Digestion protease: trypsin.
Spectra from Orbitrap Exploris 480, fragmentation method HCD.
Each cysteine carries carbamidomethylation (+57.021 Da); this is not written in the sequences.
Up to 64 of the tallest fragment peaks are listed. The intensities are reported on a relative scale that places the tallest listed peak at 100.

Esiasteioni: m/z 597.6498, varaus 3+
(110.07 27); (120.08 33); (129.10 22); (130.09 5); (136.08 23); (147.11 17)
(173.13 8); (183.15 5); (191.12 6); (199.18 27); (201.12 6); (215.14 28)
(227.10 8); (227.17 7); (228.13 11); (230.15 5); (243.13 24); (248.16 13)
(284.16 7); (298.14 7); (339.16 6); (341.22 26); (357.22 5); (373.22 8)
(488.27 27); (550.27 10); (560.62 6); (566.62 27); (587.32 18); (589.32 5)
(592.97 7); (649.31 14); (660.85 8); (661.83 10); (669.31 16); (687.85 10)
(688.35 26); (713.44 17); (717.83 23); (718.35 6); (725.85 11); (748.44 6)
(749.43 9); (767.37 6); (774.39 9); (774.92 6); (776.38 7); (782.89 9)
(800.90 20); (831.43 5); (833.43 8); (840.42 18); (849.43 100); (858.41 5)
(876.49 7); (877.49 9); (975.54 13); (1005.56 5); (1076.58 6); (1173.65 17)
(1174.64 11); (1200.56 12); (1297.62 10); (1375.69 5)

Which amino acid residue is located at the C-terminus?
It is lysine (K).

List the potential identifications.
IEIN(+0.98)FPAEYPFKPPK [0.98]

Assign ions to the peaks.
imm. F 120.08, y1-H2O 129.10, y1-NH3 130.09, imm. Y 136.08, y1 147.11, a2 215.14, b2 243.13, int PAE 298.14, y3 341.22, y6^2 357.22, int PFK 373.22, y10^2 587.32, y11^2 660.85, y6 713.44, y12^2 718.35, b12^2 725.85, b13^2 774.39, y13^2 774.92, y7 876.49, y9 1076.58, y10 1173.65

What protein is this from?
Ubiquitin-conjugating enzyme E2 L3 (Ube2l3, P68037), residues 53 to 67.

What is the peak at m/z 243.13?
The peak at m/z 243.13 belongs to b2, i.e. the first 2 residues (IE), charge 1+.

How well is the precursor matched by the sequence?
The calculated m/z is 597.6503, so the error is -0.8 ppm.

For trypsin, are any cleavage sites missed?
Missed cleavages: none.